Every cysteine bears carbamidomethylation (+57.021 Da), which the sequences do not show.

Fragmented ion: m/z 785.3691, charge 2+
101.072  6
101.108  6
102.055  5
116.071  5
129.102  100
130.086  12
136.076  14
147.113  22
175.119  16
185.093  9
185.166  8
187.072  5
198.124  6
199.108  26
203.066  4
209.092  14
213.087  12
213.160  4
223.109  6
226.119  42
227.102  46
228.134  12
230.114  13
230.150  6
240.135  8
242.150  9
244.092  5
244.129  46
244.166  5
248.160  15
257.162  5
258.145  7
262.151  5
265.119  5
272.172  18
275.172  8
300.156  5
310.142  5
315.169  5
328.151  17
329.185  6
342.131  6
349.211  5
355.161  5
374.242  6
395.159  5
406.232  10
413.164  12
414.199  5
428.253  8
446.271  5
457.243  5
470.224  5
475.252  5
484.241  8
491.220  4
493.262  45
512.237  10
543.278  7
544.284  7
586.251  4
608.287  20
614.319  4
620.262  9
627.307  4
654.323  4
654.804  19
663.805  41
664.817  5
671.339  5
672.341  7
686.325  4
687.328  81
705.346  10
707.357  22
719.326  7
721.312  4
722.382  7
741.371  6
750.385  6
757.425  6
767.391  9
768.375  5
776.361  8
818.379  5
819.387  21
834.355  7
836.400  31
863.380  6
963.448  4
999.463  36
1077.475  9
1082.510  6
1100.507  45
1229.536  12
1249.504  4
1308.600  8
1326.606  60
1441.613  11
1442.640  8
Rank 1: KDPETYEVDSGTTK
Estimated probability: 0.99
Competing matches: none found
Mods: none
Monoisotopic mass: 1568.7206 Da
Backbone bonds with an ion: 12 of 13
Precursor neutral mass: 1568.724 Da
What each peak is: 147.11 is y1, 248.16 is y2, 349.21 is y3, 406.23 is y4, 493.26 is y5, 608.29 is y6, 707.36 is y7, 836.40 is y8, 999.46 is y9, 1100.51 is y10, 1326.61 is y12, 663.81 is y12 2+, 721.31 is y13 2+, 244.13 is b2, 470.22 is b4, 863.38 is b7, 1077.48 is b9, 129.10 is y1-H2O, 130.09 is y1-NH3, 230.15 is y2-H2O, 475.25 is y5-H2O, 1082.51 is y10-H2O, 1308.60 is y12-H2O, 654.80 is y12-H2O 2+, 226.12 is b2-H2O, 227.10 is b2-NH3, 101.11 is a1, 776.36 is prec-H2O 2+, 185.09 is internal-DP-CO, 203.07 is internal-DS, 213.09 is internal-DP, 265.12 is internal-TY, 310.14 is internal-PET-H2O, 328.15 is internal-PET, 342.13 is internal-DPE, 719.33 is internal-PETYEV, 102.06 is imm(E), 136.08 is imm(Y)

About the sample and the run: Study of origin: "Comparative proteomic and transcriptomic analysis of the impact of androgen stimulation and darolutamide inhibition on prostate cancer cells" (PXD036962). This sample is of Homo sapiens origin. Experimental condition: strain: VCaP; material: prostate cancer cell line. Protein cleavage by trypsin. The measurements used Q Exactive Plus as the mass spectrometer and HCD for fragmentation.